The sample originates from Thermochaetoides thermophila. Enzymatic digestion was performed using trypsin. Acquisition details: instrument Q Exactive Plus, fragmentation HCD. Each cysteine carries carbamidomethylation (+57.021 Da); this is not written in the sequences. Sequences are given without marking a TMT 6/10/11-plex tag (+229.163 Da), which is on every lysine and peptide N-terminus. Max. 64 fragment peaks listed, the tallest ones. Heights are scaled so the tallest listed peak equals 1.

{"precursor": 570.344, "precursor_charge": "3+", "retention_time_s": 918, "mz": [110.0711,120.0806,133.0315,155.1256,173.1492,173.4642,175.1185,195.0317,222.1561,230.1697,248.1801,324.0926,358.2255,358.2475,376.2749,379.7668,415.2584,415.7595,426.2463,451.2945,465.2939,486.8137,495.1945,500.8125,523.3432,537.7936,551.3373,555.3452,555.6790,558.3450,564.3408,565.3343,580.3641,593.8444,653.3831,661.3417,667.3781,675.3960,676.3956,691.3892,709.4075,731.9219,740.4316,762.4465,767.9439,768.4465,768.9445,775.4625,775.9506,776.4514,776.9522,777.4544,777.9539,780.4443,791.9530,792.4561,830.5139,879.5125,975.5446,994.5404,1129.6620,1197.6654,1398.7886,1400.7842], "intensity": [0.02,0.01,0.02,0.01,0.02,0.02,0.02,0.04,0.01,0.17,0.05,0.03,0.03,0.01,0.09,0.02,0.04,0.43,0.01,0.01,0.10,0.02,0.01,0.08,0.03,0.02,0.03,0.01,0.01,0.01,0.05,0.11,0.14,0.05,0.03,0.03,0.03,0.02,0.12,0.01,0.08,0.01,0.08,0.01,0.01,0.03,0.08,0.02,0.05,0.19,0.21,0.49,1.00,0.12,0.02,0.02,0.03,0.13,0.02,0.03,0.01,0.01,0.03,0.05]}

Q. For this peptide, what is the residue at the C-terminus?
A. Lysine, symbol K.

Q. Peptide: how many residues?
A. The peptide has 9 residues.

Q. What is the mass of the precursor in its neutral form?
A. Take the m/z, subtract 1.00728, multiply what remains by 3, and you get 1708.010 Da.

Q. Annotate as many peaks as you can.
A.
mz,ion
376.27,y1
523.34,y2
580.36,y3
709.41,y4
780.44,y5
879.51,y6
994.54,y7
676.40,y8++
358.23,b1
358.25,b2++
830.51,b3
415.76,b3++
465.29,b4++
500.81,b5++
1129.66,b6
565.33,b6++
593.84,b7++
667.38,b8++
564.34,p-H2O+++
120.08,imm. F
230.17,intact tag

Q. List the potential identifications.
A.
1) QKDVAEGFK	99%

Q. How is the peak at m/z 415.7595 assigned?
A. You are looking at b3++ at m/z 415.7595, which corresponds to the first 3 residues (QKD), charge 2+.

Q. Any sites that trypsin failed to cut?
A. Yes, 1; the enzyme did not cut after K2.